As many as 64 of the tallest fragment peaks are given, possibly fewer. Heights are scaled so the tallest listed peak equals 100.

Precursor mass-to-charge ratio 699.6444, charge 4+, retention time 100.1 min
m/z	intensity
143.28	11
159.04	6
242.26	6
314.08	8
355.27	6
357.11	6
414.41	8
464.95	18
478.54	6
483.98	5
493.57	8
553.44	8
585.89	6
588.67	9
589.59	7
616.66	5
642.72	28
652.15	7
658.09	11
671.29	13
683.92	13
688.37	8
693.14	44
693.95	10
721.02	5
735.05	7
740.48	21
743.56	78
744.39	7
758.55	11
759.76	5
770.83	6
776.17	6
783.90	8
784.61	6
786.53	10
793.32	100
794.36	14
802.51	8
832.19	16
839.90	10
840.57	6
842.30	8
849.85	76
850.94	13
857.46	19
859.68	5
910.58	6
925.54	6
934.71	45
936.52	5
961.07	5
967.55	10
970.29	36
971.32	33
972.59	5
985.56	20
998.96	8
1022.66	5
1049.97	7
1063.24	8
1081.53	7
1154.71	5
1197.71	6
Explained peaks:
b4 414.41
b10²⁺ 464.95
y11²⁺ 642.72
b7 671.29
y12²⁺ 693.14
b8-H2O 740.48
y13²⁺ 743.56
b8 758.55
y6 786.53
y14²⁺ 793.32
y15²⁺ 849.85
y7 or b9 857.46
b10-H2O 910.58
y17²⁺ 934.71
b11-H2O 967.55
y18²⁺ or b20²⁺ 970.29
b11 985.56
y20²⁺ 1063.24
b12-NH3 1081.53
y10 1154.71
Suggested sequence: TALQDAASVAGLLVTTEALIAERPKEK
Est. probability: 0.99
Modified residues: none
Chemical formula: C122H211N33O41
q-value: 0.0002
Protein match: Chaperonin GroEL (groL, A0AAX3WAC8)
Location: 503-529
Protein's organism: Methylorubrum extorquens
Neutral mass: 2794.548 Da

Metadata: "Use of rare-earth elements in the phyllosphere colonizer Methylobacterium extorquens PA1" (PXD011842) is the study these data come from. The sample originates from Methylorubrum extorquens PA1. Conditions of this sample: strain: PA1; material: bacterial cells. Peptides were produced with trypsin as the protease. Recorded with HCD fragmentation (instrument: Orbitrap Fusion). Fragments were measured at unit resolution, so match them within 0.5 m/z.